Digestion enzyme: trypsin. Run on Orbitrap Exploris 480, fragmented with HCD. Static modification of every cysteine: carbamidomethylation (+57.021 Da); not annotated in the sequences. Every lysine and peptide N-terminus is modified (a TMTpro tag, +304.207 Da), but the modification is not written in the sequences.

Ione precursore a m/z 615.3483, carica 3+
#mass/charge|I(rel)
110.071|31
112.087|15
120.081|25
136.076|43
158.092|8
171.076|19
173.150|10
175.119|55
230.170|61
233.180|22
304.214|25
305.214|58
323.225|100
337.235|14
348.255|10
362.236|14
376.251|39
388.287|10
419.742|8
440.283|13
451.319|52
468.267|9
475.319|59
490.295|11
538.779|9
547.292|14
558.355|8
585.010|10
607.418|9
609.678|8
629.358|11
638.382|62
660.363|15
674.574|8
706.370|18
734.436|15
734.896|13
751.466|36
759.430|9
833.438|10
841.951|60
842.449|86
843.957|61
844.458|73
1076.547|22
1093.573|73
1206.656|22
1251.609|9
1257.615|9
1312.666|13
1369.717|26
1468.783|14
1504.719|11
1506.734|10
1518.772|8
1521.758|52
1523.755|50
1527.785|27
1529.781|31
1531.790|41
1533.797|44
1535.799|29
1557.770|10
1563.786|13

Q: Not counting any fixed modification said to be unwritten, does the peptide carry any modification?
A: No, there is none to report.

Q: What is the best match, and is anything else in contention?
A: AVYLPNCDRK [99%]

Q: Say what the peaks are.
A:
* 451.319 = y(1)
* 607.418 = y(2)
* 304.214 = y(2)^2
* 1093.573 = y(6)
* 547.292 = y(6)^2
* 1206.656 = y(7)
* 1369.717 = y(8)
* 1468.783 = y(9)
* 734.896 = y(9)^2
* 376.251 = b(1)
* 475.319 = b(2)
* 638.382 = b(3)
* 751.466 = b(4)
* 1076.547 = y(6)-NH3
* 538.779 = y(6)-NH3^2
* 348.255 = a(1)
* 609.678 = prec-NH3^3
* 112.087 = imm R-NH3
* 136.076 = imm Y
* 305.214 = whole tag